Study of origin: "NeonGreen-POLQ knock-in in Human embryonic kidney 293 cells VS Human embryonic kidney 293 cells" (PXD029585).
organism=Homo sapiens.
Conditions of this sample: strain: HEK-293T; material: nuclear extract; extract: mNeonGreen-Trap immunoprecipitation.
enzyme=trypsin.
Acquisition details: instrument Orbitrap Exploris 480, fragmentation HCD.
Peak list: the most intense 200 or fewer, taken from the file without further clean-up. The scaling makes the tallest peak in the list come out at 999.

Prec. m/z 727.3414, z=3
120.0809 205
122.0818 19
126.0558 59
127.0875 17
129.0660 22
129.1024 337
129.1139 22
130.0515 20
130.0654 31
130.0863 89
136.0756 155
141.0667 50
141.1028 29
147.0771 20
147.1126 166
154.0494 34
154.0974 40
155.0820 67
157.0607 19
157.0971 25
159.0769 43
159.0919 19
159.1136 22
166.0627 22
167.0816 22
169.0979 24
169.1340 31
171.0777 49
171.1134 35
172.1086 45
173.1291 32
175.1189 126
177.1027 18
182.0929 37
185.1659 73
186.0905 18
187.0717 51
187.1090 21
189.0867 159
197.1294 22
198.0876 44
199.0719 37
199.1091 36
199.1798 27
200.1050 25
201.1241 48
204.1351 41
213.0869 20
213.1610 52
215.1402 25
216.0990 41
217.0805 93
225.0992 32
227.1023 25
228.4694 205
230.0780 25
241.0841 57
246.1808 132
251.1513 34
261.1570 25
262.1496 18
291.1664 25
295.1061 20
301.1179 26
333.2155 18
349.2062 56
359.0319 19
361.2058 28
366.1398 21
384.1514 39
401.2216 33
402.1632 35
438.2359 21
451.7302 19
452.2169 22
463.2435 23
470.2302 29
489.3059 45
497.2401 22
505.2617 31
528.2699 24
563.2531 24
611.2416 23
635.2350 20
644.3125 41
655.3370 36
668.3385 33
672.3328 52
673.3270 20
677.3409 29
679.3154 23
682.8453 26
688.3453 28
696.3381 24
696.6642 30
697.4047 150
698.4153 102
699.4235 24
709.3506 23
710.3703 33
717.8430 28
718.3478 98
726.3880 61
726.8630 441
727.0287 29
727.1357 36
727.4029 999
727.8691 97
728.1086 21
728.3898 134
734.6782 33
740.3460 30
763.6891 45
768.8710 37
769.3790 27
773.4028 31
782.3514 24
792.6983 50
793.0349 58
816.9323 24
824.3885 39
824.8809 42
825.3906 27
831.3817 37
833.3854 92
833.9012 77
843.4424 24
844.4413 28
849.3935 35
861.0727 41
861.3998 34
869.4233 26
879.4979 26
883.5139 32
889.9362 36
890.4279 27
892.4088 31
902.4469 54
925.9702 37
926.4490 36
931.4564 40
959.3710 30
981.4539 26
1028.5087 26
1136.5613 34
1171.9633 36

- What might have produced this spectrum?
  ADNTIEGDNNEQNYIKDVK
Estimated probability: 99%
Close rivals: none found

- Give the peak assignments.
  147.1126 y1 +K, 246.1808 y2 +V, 361.2058 y3 +D, 489.3059 y4 +K, 879.4979 y7 +NYI, 682.8453 y11(2+), 740.3460 y12(2+) +D, 768.8710 y13(2+) +G, 833.3854 y14(2+) +E, 889.9362 y15(2+) +I, 187.0717 b2 +AD, 301.1179 b3 +N, 402.1632 b4 +T, 129.1024 y1-H2O, 130.0863 y1-NH3, 824.3885 y14-H2O(2+), 931.4564 y16-H2O(2+), 384.1514 b4-H2O, 497.2401 b5-H2O, 159.0769 a2, 136.0756 immonium Y, 769.3790 y13(2+) 13C

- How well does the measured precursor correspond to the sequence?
  Error in ppm: -0.3 (calculated m/z 727.3416).

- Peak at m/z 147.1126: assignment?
  The m/z 147.1126 peak is y1, meaning the last residue (K), charge 1+.